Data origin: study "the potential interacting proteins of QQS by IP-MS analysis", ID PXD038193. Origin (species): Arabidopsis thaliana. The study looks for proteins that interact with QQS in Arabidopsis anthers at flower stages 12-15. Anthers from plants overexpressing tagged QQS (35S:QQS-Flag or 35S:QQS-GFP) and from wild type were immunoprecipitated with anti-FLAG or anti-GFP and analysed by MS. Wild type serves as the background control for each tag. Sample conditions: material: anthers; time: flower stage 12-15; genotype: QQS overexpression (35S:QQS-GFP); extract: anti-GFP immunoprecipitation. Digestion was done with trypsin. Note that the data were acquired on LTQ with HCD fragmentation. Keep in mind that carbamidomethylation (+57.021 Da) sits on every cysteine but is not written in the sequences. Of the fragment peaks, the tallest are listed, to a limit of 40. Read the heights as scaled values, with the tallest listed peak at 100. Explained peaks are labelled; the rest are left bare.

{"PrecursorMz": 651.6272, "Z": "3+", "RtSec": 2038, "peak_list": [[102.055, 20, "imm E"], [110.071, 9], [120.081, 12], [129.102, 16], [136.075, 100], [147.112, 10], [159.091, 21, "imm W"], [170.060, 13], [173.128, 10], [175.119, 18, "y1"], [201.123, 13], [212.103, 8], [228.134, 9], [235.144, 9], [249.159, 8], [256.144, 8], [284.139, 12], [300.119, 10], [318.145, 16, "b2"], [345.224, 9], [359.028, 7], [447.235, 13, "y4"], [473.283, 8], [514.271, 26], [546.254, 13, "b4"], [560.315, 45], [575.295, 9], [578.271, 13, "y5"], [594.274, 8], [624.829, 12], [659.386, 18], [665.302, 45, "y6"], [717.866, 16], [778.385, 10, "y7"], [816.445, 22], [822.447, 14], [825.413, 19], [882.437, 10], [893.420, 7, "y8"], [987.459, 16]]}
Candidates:
* VW[Dioxidation]LDPNESSDISMANSR 0.90
Elemental formula: C80H125N23O32S
Calculated mass: 1951.8582 Da
Error: +0.8 ppm
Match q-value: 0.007
Observed mass: 1951.860 Da
Stretches of unproven order: V1-W2, L3-D4, P5-S9, A14-S16